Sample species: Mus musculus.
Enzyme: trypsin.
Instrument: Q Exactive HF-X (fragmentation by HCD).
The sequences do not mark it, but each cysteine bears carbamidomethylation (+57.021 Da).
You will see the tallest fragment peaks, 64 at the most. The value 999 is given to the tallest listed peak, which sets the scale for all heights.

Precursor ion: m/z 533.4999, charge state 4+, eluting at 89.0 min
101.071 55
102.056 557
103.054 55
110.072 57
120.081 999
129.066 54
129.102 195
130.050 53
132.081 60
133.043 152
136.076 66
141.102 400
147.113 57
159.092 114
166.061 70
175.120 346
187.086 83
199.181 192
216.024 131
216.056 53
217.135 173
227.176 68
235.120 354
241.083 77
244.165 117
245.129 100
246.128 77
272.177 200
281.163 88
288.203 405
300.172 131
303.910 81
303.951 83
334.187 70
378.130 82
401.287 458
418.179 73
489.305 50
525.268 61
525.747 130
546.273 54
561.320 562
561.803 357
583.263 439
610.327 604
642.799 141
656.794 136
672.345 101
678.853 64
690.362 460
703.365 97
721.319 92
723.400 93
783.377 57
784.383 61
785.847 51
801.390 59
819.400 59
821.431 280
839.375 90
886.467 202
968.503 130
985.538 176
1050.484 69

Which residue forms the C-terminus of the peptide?
R, that is, arginine.

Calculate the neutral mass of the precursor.
Evaluating 4 × (m/z − 1.00728) gives 2129.970 Da.

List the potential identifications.
KECKIEFDDFEECLLR
Match confidence: 99%
Competing matches: none close

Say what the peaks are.
Imm-E	102.056
Imm-F	120.081
Imm-C(cam)	133.043
y1	175.120
int(LL-CO)	199.181
int(LL)	227.176
y4++	281.163
y2	288.203
int(FDD)	378.130
y3	401.287
b3	418.179
b8++	525.747
b4	546.273
y4	561.320
b9++	583.263
b10++	656.794
y5-H2O	672.345
y5	690.362
b11++	721.319
b12++	785.847
y6-H2O	801.390
y6	819.400
b8	1050.484

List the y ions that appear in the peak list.
y1, y2, y3, y4, y5 and y6.

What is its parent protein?
NADH dehydrogenase [ubiquinone] iron-sulfur protein 5 (Ndufs5, Q99LY9), residues 54 to 69.